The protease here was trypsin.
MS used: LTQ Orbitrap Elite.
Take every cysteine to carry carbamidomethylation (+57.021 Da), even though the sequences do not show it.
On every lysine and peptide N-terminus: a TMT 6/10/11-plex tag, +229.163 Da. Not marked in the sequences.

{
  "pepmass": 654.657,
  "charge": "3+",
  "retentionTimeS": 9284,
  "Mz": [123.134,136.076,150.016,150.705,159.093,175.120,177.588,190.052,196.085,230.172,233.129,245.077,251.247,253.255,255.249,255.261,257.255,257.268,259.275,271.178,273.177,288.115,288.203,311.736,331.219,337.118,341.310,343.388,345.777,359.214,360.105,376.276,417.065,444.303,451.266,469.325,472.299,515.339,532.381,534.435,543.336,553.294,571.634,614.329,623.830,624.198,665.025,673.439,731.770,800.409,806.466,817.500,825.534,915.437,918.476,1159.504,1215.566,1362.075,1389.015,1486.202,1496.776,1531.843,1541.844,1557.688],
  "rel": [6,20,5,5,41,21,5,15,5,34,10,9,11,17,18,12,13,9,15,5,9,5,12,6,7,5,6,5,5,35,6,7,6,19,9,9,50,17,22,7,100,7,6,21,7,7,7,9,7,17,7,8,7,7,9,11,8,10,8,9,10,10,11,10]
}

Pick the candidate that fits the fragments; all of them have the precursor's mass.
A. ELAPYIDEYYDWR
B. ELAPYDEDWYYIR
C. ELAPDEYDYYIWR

Choose B, ELAPYDEDWYYIR. Matched b and y ion counts: 5 for A, 11 for B and 6 for C.

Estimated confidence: near certain, 99%
Fragment assignments:
b3	543.336
b2	472.299
W immonium	159.093
b1	359.214
whole tag	230.172
y4	614.329
y1	175.120
Y immonium	136.076
a2	444.303
y5	800.409
a3	515.339
y2	288.203
y8	1159.504
y3	451.266
b6	918.476
DE internal	245.077
a1	331.219
y6	915.437
DED internal	360.105
y2-NH3	271.178